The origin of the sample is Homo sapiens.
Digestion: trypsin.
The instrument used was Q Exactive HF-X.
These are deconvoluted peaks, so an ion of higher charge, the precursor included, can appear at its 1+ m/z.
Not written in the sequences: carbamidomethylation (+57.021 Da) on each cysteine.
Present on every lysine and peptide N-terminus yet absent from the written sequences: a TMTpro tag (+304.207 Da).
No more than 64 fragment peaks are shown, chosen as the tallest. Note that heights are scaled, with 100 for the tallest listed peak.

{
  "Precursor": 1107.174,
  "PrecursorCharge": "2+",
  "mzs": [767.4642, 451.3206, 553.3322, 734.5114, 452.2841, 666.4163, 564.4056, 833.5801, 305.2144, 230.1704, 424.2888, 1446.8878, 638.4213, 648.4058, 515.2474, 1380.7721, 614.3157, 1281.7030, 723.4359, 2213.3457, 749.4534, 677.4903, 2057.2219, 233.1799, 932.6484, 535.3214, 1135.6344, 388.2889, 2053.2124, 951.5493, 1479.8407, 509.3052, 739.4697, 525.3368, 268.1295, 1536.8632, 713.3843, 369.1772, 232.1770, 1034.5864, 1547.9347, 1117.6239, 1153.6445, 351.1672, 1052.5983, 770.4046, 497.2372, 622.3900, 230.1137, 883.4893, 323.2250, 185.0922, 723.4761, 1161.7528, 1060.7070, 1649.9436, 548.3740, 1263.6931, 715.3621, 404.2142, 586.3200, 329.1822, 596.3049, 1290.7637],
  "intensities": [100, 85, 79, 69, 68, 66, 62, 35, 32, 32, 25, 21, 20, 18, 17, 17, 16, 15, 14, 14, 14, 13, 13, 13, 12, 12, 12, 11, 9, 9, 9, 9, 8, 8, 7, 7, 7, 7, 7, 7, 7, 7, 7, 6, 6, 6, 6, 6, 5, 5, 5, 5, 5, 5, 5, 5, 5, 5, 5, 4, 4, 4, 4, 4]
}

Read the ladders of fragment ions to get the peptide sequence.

Since the precursor at m/z 1107.174 has charge 2+, its neutral mass is 2212.333 Da.

From a start of water plus a proton (19.018), the y ions read from the C-terminal end:
y1 451.3206: +432.3028 = K(+304.21)
y2 564.4056: +113.0850 = L/I
y3 677.4903: +113.0847 = L/I
y4 734.5114: +57.0211 = G
y5 833.5801: +99.0687 = V
y6 932.6484: +99.0683 = V
y7 1060.7070: +128.0586 = Q
y8 1161.7528: +101.0458 = T
y? 1446.8878: +285.1350 = a gap that may be E + R, or V + W (this step gives no order)
y? 1547.9347: +101.0469 = T
Intact peptide (MH+) less the final y ion: 665.41 = unidentified residues

b series, reading in from the N-terminus, initial value a proton (1.007):
b1 452.2841: +451.2768 = F with the terminal +304.21
b2 553.3322: +101.0481 = T
b3 666.4163: +113.0841 = L/I
b4 767.4642: +101.0479 = T
b6 951.5493: +184.0851 = a gap that may be P + S (this step gives no order)
b7 1052.5983: +101.0490 = T
b8 1153.6445: +101.0462 = T
b9 1281.7030: +128.0585 = Q
b10 1380.7721: +99.0691 = V
b11 1479.8407: +99.0686 = V
b12 1536.8632: +57.0225 = G
b13 1649.9436: +113.0804 = L/I
The whole peptide (MH+ - H2O) lies 545.39 above the last b ion, matching a gap that may be K(+304.21) + L/I (this step gives no order)

Together the steps give FTLT<184.0851>TTQVVGLLK, with each open stretch written as its mass. I and L are not distinguished.

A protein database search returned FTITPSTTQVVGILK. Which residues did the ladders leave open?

PS accounts for the 184.0851 gap (calc. 184.085).
Whole peptide: calculated 2212.333 Da, measured 2212.333.

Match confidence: 0.99
Fragment matches:
185.0922 → int PS
230.1137 → int TQ
305.2144 → cleaved tag
329.1822 → int TQV
424.2888 → a1
451.3206 → y1
452.2841 → b1
515.2474 → int PSTTQ
525.3368 → a2
535.3214 → b2-H2O
553.3322 → b2
564.4056 → y2
614.3157 → int PSTTQV
638.4213 → a3
648.4058 → b3-H2O
666.4163 → b3
677.4903 → y3
734.5114 → y4
739.4697 → a4
749.4534 → b4-H2O
767.4642 → b4
833.5801 → y5
932.6484 → y6
951.5493 → b6
1034.5864 → b7-H2O
1052.5983 → b7
1060.7070 → y7
1135.6344 → b8-H2O
1153.6445 → b8
1161.7528 → y8
1263.6931 → b9-H2O
1281.7030 → b9
1380.7721 → b10
1446.8878 → y11
1479.8407 → b11
1536.8632 → b12
1547.9347 → y12
1649.9436 → b13
2213.3457 → precursor